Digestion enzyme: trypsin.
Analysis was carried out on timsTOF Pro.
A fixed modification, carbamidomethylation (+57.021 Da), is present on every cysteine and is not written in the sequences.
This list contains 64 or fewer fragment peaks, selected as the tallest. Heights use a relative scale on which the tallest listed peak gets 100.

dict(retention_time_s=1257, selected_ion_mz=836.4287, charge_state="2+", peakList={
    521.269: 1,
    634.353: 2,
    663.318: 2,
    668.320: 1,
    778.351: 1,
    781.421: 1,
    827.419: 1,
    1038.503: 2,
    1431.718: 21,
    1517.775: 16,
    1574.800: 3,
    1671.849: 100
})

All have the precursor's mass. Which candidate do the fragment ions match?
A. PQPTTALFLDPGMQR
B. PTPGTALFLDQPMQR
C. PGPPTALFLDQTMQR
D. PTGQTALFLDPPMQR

C, peptide PGPPTALFLDQTMQR. Ion matches (b and y): 1 for A, 1 for B, 8 for C and 1 for D.

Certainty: 0.99
Ions assigned: 1671.849 -> precursor; 1517.775 -> y13; 1574.800 -> y14; 634.353 -> b7; 1038.503 -> y8; 663.318 -> y5; 778.351 -> y6; 781.421 -> b8; 521.269 -> b6; 827.419 -> precursor-H2O^2